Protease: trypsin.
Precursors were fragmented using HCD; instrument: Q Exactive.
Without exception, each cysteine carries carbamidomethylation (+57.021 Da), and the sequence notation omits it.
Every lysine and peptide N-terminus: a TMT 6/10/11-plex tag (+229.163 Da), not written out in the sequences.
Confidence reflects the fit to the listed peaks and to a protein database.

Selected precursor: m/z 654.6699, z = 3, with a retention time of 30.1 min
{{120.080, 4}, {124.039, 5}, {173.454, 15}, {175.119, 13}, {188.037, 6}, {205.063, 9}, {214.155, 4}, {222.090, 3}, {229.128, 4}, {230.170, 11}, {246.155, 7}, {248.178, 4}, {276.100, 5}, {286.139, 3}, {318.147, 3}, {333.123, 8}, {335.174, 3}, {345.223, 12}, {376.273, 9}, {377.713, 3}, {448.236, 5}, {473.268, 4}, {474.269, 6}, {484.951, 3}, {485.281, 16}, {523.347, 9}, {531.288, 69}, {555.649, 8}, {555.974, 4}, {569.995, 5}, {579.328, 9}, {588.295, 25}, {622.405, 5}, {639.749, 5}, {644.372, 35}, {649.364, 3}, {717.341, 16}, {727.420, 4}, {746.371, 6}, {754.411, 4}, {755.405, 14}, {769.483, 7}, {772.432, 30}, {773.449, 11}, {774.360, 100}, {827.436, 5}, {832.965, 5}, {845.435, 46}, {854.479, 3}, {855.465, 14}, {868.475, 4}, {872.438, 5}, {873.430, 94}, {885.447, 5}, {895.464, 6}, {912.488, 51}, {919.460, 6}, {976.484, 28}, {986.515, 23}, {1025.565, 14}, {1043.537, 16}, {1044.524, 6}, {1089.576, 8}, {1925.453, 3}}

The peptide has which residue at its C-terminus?
Arginine [R].

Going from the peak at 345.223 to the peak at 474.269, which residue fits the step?
The match is glutamate (E): gap 129.046, residue mass 129.043.

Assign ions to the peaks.
| m/z | ion |
|---|---|
| 175.12 | y1 +R |
| 246.16 | y2 +A |
| 345.22 | y3 +V |
| 474.27 | y4 +E |
| 531.29 | y5 +G |
| 644.37 | y6 +I |
| 772.43 | y7 +Q |
| 919.46 | y8 +M(+15.99) |
| 976.48 | y9 +G |
| 1089.58 | y10 +I |
| 473.27 | b2 +GW |
| 588.30 | b3 +D |
| 717.34 | b4 +E |
| 774.36 | b5 +G |
| 873.43 | b6 +V |
| 986.52 | b7 +I |
| 1043.54 | b8 +G |
| 229.13 | y2-NH3 |
| 754.41 | y7-H2O |
| 755.41 | y7-NH3 |
| 377.71 | y7-H2O(2+) |
| 855.47 | y8-CH4SO |
| 912.49 | y9-CH4SO |
| 746.37 | a5 |
| 845.44 | a6 |
| 205.06 | int GM(+15.99) |
| 276.10 | int M(+15.99)Q |
| 286.14 | int EGV |
| 318.15 | int IGM(+15.99) |
| 333.12 | int GM(+15.99)Q |
| 230.17 | cleaved tag |

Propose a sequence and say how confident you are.
GWDEGVIGM(+15.99)QIGEVAR
Confidence: 99%

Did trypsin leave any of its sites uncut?
No, none.

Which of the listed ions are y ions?
y1, y2, y3, y4, y5, y6, y7, y8, y9 and y10.

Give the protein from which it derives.
Peptidyl-prolyl cis-trans isomerase FKBP12 (FKBP12, Q8LGG0), residues 62 to 77.